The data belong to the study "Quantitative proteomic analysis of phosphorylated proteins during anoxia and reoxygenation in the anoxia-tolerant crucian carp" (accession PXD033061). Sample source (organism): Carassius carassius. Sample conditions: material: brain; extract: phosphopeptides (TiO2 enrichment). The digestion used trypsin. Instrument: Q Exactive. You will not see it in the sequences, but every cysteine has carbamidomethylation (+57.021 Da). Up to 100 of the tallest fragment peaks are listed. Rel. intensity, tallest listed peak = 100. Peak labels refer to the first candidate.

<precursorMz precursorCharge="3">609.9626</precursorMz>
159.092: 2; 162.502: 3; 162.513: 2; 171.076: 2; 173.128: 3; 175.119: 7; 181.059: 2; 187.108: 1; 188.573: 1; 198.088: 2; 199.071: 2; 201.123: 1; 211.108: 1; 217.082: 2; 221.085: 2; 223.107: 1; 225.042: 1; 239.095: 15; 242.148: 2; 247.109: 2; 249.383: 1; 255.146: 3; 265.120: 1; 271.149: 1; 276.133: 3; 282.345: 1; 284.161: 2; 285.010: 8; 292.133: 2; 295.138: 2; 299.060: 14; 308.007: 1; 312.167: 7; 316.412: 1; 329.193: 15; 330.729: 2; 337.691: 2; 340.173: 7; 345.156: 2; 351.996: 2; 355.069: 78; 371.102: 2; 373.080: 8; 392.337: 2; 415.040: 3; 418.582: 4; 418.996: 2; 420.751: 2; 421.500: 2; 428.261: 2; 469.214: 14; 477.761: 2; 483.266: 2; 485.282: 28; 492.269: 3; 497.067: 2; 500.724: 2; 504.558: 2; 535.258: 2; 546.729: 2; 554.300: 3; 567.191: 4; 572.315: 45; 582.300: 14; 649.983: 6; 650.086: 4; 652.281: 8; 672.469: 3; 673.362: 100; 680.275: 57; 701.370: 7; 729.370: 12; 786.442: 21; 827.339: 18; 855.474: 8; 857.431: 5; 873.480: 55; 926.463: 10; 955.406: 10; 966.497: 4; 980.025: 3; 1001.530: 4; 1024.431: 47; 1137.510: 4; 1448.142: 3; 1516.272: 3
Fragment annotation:
* 175.119 = y1
* 329.193 = y3
* 428.261 = y4
* 485.282 = y5
* 572.315 = y6
* 673.362 = y7
* 786.442 = y8
* 873.480 = y9
* 1001.530 = y10
* 271.149 = b2
* 567.191 = b4
* 680.275 = b5
* 827.339 = b6
* 955.406 = b7
* 255.146 = y2-NH3
* 312.167 = y3-NH3
* 554.300 = y6-H2O
* 855.474 = y9-H2O
* 492.269 = y10-H2O^2+
* 340.173 = b3-H3PO4
* 469.214 = b4-H3PO4
* 582.300 = b5-H3PO4
* 729.370 = b6-H3PO4
* 857.431 = b7-H3PO4
* 1024.431 = b8-H2O
* 1137.510 = b9-H2O
* 701.370 = b13-H3PO4^2+
* 652.281 = a5
* 173.128 = int SL-CO
* 201.123 = int SL
* 276.133 = int FQ
Proposed sequence: RNS(+79.97)ELFQSLTSGVGPR
How sure: firm, 99%
Mods: phosphorylation on S3 | Chemical formula: C74H123N24O28P | Precursor error: -0.9 ppm | Explained intensity: 69% | Bond coverage: 12 of 15 | Neutral mass: 1826.866 Da | Residues whose order the peaks leave open: R1-N2, S3-E4, G14-P15